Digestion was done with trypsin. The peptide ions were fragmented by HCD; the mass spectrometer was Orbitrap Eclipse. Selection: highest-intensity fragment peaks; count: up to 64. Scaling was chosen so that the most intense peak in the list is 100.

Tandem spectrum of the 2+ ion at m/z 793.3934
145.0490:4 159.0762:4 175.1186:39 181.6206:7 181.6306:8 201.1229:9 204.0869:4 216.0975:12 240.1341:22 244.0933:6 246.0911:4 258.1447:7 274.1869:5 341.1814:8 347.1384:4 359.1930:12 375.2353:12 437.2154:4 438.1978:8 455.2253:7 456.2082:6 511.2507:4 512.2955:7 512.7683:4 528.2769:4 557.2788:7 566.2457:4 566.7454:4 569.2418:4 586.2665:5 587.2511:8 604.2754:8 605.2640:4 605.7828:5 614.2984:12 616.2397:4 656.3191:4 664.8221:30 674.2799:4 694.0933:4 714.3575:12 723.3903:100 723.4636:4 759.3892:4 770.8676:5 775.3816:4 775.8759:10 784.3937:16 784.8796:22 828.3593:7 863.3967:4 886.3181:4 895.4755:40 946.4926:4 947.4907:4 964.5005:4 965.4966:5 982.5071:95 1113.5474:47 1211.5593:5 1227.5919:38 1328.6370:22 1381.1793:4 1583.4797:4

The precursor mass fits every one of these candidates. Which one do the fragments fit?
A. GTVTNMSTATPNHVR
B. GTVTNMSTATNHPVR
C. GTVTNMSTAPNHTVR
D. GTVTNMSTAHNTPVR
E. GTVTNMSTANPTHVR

Best fit: C
For the b and y ions, the match counts are 17 for A, 17 for B, 20 for C, 17 for D and 18 for E.

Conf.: high
Marked peaks: 159.0762 = b2; 175.1186 = y1; 201.1229 = internal-TV; 216.0975 = internal-TN; 240.1341 = b3-H2O; 246.0911 = internal-NM; 258.1447 = b3; 274.1869 = y2; 341.1814 = b4-H2O; 347.1384 = internal-TNM; 359.1930 = b4; 375.2353 = y3; 455.2253 = b5-H2O; 456.2082 = b5-NH3; 512.2955 = y4; 557.2788 = y10++; 586.2665 = b6-H2O; 587.2511 = b6-NH3; 604.2754 = b6; 605.7828 = y11-NH3++; 614.2984 = y11++; 664.8221 = y12++; 674.2799 = b7-NH3; 714.3575 = y13++; 723.3903 = y6; 784.3937 = precursor-H2O++; 784.8796 = precursor-NH3++; 863.3967 = b9; 895.4755 = y8; 964.5005 = y9-H2O; 982.5071 = y9; 1113.5474 = y10; 1211.5593 = b12; 1227.5919 = y11; 1328.6370 = y12